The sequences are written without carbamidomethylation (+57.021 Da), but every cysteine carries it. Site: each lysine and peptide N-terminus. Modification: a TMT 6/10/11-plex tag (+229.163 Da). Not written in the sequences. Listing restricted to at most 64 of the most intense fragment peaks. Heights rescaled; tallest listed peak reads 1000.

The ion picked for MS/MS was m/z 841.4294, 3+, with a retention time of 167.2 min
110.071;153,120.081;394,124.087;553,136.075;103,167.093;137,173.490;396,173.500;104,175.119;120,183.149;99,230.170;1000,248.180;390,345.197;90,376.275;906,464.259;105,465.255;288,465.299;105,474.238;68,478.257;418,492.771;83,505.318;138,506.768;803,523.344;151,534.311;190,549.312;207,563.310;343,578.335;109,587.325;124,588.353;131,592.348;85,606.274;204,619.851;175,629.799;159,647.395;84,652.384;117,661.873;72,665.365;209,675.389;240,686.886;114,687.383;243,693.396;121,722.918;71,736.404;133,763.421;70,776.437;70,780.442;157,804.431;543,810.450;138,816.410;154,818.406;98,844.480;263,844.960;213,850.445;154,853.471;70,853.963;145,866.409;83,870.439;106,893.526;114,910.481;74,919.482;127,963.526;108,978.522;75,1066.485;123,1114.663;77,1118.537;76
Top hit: NM(+15.99)DPLNDNVTSLLNASSDK (0.99)
Molecular formula: C99[13C]8H178N26[15N]2O39S
Calculated monoisotopic mass: 2521.2736 Da
Precursor neutral mass: 2521.266 Da
What each peak is: 230.170 (cleaved tag); 376.275 (y1); 578.335 (y3); 606.274 (b3); 665.365 (y4); 736.404 (y5); 816.410 (b5); 850.445 (y6); 910.481 (y15++); 963.526 (y7)

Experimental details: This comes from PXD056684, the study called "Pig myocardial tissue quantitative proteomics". The sample comes from Sus scrofa domesticus. Protein cleavage by trypsin. MS2 spectra: HCD, acquired on Orbitrap Fusion.